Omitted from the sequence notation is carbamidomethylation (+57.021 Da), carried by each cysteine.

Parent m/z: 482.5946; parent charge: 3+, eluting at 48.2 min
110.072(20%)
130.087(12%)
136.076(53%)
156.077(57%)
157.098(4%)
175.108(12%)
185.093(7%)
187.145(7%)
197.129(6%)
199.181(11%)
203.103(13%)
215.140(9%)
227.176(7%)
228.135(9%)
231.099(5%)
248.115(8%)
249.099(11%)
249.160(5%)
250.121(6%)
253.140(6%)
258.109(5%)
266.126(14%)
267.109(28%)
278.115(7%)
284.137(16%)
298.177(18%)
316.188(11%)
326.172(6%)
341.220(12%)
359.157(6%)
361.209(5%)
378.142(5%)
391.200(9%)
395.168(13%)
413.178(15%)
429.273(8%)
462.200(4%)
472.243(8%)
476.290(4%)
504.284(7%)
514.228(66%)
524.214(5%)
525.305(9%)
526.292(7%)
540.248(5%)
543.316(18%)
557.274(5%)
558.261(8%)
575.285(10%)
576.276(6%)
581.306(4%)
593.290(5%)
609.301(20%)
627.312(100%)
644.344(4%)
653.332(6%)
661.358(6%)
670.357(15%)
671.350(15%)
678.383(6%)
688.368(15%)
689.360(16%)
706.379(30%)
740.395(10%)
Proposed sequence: TTLLNYILTEQH - high, 99%
Mods: none
Calculated monoisotopic mass: 1444.7562 Da
Mass error: +4.0 ppm
Explained intensity: 81%
Observed mass: 1444.762 Da
Residues the ladder does not order: none
Peak annotations: 110.072: immonium H, 136.076: immonium Y, 156.077: y_1, 175.108: a_2, 185.093: b_2-H2O, 187.145: internal TL-CO, 197.129: internal TL-H2O, 199.181: internal LL-CO, 203.103: b_2, 215.140: internal TL, 227.176: internal LL, 228.135: internal LN, 231.099: internal TE, 250.121: internal NY-CO, 258.109: internal EQ, 266.126: y_2-H2O, 267.109: y_2-NH3, 278.115: internal NY, 284.137: y_2, 298.177: b_3-H2O, 316.188: b_3, 341.220: internal LLN, 359.157: internal TEQ, 391.200: internal LNY, 395.168: y_3-H2O, 413.178: y_3, 429.273: b_4, 472.243: internal LTEQ, 504.284: internal LLNY, 514.228: y_4, 525.305: b_5-H2O, 526.292: b_5-NH3, 543.316: b_5, 609.301: y_5-H2O, 627.312: y_5, 678.383: a_6, 688.368: b_6-H2O, 689.360: b_6-NH3, 706.379: b_6, 740.395: y_6

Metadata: The sample was obtained from Homo sapiens. The fragments were produced by HCD.